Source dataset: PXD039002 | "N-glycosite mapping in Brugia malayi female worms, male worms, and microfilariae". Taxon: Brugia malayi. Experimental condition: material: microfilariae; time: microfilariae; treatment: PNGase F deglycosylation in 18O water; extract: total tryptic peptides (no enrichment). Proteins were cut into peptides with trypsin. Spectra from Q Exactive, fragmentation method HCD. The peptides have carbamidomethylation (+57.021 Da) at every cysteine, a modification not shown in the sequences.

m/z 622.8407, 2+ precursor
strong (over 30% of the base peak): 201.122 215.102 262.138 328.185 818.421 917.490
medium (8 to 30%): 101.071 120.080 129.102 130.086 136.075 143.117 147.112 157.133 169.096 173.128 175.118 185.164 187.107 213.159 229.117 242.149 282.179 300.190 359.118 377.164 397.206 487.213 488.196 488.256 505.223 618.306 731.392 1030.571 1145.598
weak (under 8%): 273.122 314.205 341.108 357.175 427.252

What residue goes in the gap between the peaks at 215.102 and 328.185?
The gap comes to 113.083. The residue that fits is leucine or isoleucine (L/I), residue mass 113.084.

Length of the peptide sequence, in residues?
Residues: 11.

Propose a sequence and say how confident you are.
VDIVSLLQDDK
Match probability: 99%
Competing matches: none in contention

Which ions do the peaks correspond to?
y1 at 147.112, y2 at 262.138, y3 at 377.164, y4 at 505.223, y5 at 618.306, y6 at 731.392, y7 at 818.421, y8 at 917.490, y9 at 1030.571, y10 at 1145.598, b2 at 215.102, b3 at 328.185, b4 at 427.252, y1-H2O at 129.102, y1-NH3 at 130.086, y4-H2O at 487.213, y4-NH3 at 488.196, a2 at 187.107, a3 at 300.190, internal-SL-CO at 173.128, internal-IV-CO at 185.164, internal-SL at 201.122, internal-IV at 213.159, internal-DI at 229.117, internal-LQ at 242.149, internal-SLL at 314.205, internal-LQD at 357.175, internal-QDD at 359.118, imm Q at 101.071